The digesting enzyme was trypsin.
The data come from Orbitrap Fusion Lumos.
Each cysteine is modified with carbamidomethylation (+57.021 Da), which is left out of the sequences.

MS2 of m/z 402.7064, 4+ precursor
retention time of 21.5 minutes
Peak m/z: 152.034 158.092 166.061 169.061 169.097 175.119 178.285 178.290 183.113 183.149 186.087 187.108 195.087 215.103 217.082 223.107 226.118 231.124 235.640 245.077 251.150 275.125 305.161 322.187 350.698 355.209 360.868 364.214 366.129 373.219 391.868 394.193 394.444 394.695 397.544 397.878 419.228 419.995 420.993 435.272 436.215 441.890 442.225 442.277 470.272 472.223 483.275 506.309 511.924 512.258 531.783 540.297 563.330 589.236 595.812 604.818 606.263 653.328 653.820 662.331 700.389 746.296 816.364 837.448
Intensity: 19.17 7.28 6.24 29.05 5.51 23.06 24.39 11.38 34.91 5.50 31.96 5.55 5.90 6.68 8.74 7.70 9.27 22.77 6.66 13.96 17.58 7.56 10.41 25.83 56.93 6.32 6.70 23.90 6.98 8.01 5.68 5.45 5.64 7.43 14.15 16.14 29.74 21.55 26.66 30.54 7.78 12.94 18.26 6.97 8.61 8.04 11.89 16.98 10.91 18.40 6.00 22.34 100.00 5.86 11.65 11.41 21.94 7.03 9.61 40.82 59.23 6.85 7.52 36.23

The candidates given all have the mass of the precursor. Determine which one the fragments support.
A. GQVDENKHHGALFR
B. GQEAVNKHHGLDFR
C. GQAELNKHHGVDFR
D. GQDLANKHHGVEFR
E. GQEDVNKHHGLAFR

A, which is GQVDENKHHGALFR. Matches (b and y ions) = 15 for A, 3 for B, 3 for C, 4 for D and 11 for E.

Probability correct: 0.99
Peak identities:
158.092,a2
169.061,b2-NH3
175.119,y1
186.087,b2
187.108,int(VD-CO)
195.087,int(HG)
215.103,int(VD)
217.082,int(DE-CO)
245.077,int(DE)
275.125,int(HH)
305.161,y2-NH3
322.187,y2
350.698,y6^2
419.228,y7^2
435.272,y3
441.890,y11^3
442.225,y11^3 isotope
483.275,y8^2
506.309,y4
531.783,y9-NH3^2
540.297,y9^2
563.330,y5
595.812,y10-H2O^2
604.818,y10^2
653.328,y11-H2O^2
653.820,y11-NH3^2
662.331,y11^2
700.389,y6
837.448,y7